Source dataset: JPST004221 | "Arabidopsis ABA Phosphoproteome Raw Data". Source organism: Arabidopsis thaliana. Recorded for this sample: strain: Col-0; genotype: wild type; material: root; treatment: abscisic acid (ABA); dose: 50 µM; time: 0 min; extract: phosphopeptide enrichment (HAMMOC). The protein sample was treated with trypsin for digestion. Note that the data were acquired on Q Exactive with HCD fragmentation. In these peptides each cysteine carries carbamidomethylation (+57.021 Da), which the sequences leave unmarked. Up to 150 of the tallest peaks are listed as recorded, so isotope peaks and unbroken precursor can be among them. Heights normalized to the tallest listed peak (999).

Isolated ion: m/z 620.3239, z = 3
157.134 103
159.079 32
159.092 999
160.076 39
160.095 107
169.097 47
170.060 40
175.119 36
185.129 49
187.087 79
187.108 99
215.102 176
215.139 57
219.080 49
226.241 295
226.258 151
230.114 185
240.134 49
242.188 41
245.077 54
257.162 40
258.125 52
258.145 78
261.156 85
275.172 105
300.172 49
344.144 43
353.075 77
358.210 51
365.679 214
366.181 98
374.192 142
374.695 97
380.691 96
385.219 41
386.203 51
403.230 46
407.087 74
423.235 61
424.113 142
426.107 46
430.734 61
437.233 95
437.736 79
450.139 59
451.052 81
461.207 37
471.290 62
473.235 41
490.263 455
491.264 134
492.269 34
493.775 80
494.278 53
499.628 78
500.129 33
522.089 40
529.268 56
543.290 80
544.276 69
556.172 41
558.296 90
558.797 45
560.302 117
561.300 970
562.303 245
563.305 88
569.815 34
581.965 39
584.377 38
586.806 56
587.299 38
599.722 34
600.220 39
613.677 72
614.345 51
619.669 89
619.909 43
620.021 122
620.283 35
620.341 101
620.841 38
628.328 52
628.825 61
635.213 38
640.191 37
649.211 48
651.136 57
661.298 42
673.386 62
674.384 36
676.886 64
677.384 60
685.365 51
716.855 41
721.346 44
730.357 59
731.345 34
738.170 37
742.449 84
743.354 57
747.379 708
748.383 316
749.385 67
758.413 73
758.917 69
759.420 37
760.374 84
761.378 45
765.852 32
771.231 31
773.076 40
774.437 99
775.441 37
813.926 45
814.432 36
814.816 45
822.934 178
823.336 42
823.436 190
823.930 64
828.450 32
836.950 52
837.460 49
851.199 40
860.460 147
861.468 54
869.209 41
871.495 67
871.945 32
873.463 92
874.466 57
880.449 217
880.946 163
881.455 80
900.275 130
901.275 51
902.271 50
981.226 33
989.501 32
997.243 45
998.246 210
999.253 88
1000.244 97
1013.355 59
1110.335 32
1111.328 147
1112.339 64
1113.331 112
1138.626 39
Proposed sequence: VDEYITHNLTLGEINK
Reliability: near certain, 99%
Error: +1.4 ppm
Bond coverage: 10 of 15
Observed mass: 1857.950 Da
Order not shown by the fragments: I5-T6, H7-L9, G12-E13, N15-K16
Labelled peaks:
mz,ion
261.156,y2 +NK
560.302,y5 +GEI
673.386,y6 +L
774.437,y7 +T
1138.626,y10 +HNL
569.815,y10++
676.886,y12++ +IT
758.413,y13++ +Y
822.934,y14++ +E
880.449,y15++ +D
587.299,y15+++
215.102,b2 +VD
344.144,b3 +E
721.346,b6 +YIT
743.354,b13++
561.300,y10-NH3++
813.926,y14-H2O++
871.945,y15-NH3++
187.108,a2
674.384,y6 isotope
677.384,y12++ isotope
758.917,y13++ isotope
759.420,y13++ 2nd isotope
775.441,y7 isotope
814.432,y14-H2O++ isotope
823.436,y14++ isotope
880.946,y15++ isotope
881.455,y15++ 2nd isotope